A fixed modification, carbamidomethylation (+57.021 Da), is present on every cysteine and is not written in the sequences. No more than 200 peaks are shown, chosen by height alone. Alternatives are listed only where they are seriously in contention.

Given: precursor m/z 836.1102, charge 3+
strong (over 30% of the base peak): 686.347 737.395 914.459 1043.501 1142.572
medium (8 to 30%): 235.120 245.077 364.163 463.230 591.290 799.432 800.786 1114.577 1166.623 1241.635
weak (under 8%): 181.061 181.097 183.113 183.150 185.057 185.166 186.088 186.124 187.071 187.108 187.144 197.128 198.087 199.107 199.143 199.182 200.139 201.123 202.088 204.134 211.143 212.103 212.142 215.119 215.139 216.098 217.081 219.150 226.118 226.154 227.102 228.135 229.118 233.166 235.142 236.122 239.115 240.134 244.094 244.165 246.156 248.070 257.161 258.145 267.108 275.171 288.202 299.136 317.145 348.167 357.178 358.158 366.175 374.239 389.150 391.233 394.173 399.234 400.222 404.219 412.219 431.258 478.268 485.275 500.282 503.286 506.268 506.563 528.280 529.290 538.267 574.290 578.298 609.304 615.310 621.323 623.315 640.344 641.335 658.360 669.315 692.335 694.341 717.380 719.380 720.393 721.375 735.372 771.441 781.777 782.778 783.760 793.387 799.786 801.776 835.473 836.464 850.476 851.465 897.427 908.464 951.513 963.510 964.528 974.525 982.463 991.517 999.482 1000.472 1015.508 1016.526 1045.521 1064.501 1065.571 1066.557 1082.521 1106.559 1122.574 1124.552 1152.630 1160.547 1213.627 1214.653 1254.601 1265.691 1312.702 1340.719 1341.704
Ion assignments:
183.113	internal-VT-H2O
183.150	internal-IP-CO
187.144	internal-TI-CO
197.128	internal-TI-H2O
198.087	internal-TN-H2O
199.143	internal-VV
200.139	internal-VQ-CO
201.123	internal-VT
211.143	internal-IP
215.139	internal-TI
216.098	internal-TN
217.081	internal-ES
228.135	internal-VQ
229.118	internal-ID
235.120	internal-PH
236.122	internal-PH isotope
239.115	internal-HE-CO
245.077	internal-DE
257.161	y_2-H2O
258.145	y_2-NH3
267.108	internal-HE
275.171	y_2
299.136	internal-TNT-H2O
317.145	internal-TNT
348.167	internal-HEV-H2O
357.178	internal-EVQ
364.163	internal-PHE
366.175	internal-HEV
374.239	y_3
399.234	b_3
400.222	b_7++
463.230	internal-PHEV
485.275	y_4-H2O
500.282	a_4
503.286	y_4
528.280	b_4
591.290	internal-PHEVQ
615.310	b_5
621.323	b_11++
623.315	y_5-NH3
640.344	y_5
669.315	b_6-NH3
686.347	b_6
719.380	y_6-H2O
721.375	b_13++
737.395	y_6
771.441	a_7
799.432	b_7
850.476	y_7
897.427	b_8-NH3
914.459	b_8
951.513	y_8
1015.508	a_9
1043.501	b_9
1065.571	y_9
1114.577	a_10
1124.552	b_10-H2O
1142.572	b_10
1166.623	y_10
1241.635	b_11
1265.691	y_11
1340.719	b_12
Candidates, best first:
1) RIEESAIDEVVVTNTIPHEVQK, 0.99
Modifications: none; Elemental formula: C108H180N30O38; Precursor mass error: +0.5 ppm; Taxon: Homo sapiens; Measured neutral mass: 2505.309 Da; Order taken from the database: R1-E3, Q21-K22

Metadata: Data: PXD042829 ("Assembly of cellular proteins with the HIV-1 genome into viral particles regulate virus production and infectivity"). Taxonomy: Homo sapiens. Sample details: strain: SupT1; material: Flag immunoprecipitate from cell lysate. The proteins had been digested by trypsin. Acquired on Q Exactive. Where isotope peaks gave a fragment's charge, it was converted to its singly charged m/z.